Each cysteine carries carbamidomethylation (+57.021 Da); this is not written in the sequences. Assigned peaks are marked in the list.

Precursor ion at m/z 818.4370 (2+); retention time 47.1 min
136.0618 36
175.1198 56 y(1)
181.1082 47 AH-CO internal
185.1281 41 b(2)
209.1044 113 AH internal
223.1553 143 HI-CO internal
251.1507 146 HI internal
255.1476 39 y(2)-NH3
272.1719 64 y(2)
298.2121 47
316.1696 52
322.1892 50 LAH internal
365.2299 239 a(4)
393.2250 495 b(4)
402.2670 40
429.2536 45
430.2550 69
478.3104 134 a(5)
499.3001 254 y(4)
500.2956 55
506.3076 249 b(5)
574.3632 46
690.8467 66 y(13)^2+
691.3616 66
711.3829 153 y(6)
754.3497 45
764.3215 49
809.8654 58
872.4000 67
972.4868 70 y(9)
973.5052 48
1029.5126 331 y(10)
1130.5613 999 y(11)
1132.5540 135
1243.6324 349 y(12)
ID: ALAHITGGGFPDNIPR (prob. 99%)
Modifications: none | Theoretical neutral mass: 1634.8529 Da | Precursor mass error: +4.0 ppm | Explained intensity: 83% | From protein: Phosphoribosylformylglycinamidine cyclo-ligase (purM, Q57E30) | Protein positions: 254-269 | Precursor neutral mass: 1634.859 Da | Stretches of unproven order: A1-L2, G8-F10, P11-D12, N13-I14

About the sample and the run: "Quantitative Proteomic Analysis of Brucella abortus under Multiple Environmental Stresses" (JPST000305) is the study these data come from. Taxon: Brucella abortus. Sample conditions: strain: 104-M; material: cells. The digesting enzyme was trypsin. What were the spectra measured on? Q Exactive.